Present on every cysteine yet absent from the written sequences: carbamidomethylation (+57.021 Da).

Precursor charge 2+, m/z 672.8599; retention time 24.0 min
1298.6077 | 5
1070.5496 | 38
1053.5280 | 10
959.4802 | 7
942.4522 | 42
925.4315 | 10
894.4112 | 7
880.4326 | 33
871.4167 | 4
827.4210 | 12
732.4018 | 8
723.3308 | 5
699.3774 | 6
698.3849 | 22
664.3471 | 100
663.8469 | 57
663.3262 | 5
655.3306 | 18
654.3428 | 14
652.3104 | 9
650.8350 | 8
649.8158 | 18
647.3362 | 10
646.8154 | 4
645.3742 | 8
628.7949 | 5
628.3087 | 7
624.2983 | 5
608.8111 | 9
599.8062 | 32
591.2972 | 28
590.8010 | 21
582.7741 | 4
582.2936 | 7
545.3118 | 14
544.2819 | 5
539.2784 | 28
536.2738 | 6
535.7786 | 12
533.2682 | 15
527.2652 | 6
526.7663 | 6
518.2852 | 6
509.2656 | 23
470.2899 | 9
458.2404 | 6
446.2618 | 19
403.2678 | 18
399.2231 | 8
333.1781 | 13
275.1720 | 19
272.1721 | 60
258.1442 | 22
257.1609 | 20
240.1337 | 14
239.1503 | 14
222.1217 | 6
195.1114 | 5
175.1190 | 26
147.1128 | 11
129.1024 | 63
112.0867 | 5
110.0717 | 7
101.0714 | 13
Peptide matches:
#1 EQLQTVQDKAGK | good
Share of listed intensity explained: 52%; Backbone bonds with an ion: 4 of 11; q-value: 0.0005; Protein match: Ankyrin-2 (ANK2, Q01484); Species: Homo sapiens; Neutral mass: 1343.705 Da; Order not shown by the fragments: E1-Q7, A10-G11
Ions assigned: immonium Q at 101.0714, y1-H2O at 129.1024, y1 at 147.1128, y3-H2O at 257.1609, y3-NH3 at 258.1442, y3 at 275.1720, y4 at 403.2678, b9-H2O++ at 526.7663, b9-NH3++ at 527.2652, b9++ at 535.7786, b5-H2O at 582.2936, b11-H2O++ at 590.8010, b11-NH3++ at 591.2972, b11++ at 599.8062, precursor-H2O++ at 663.8469, precursor-NH3++ at 664.3471, b7 at 827.4210, b8-NH3 at 925.4315, b8 at 942.4522, b9-NH3 at 1053.5280, b9 at 1070.5496

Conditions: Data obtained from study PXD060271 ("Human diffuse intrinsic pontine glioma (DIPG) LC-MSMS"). Sample from Homo sapiens. Whole cell lysates pulled down with anti-Flag affinity gel; eluates run on SDS-PAGE, Coomassie-stained, all bands excised and in-gel digested; LC-MS/MS on Q Exactive HF; proteins searched against human UniProt at 1% FDR. Recorded for this sample: material: cells; extract: anti-Flag immunoprecipitation. Proteins were digested with trypsin. Run on Q Exactive HF, fragmented with HCD.